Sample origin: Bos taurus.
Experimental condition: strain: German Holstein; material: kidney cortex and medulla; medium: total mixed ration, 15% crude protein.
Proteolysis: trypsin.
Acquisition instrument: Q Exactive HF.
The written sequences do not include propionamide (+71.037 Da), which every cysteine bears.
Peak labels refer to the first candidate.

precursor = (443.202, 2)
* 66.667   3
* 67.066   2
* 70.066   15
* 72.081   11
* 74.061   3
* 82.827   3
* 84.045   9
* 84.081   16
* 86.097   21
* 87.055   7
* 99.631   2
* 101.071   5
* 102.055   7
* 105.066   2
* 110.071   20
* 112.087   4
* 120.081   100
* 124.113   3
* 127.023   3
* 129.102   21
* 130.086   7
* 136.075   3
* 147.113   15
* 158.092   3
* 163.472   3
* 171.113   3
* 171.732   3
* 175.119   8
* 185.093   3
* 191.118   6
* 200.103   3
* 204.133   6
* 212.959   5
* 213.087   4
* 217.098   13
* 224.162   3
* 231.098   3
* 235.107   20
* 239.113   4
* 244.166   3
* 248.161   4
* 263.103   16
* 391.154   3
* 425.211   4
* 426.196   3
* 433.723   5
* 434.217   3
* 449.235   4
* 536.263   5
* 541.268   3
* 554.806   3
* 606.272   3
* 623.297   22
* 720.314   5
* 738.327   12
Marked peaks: y1 +K 147.113 | y2 +T 248.161 | y4 +NS 449.235 | y5 +S 536.263 | y6 +S 623.297 | y7 +D 738.327 | b2 +FD 263.103 | y1-H2O 129.102 | y1-NH3 130.086 | y6-NH3 606.272 | y7-H2O 720.314 | a2 235.107 | Imm-T 74.061 | Imm-K-NH3 84.081 | Imm-N 87.055 | Imm-F 120.081
Plausible peptides: {"FDSSNSTK": "near certain, 99%"}
Mods: none | Formula: C36H56N10O16 | Calculated mass: 884.3876 Da | Intensity explained: 55% | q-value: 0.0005 | Order not shown by the fragments: N5-S6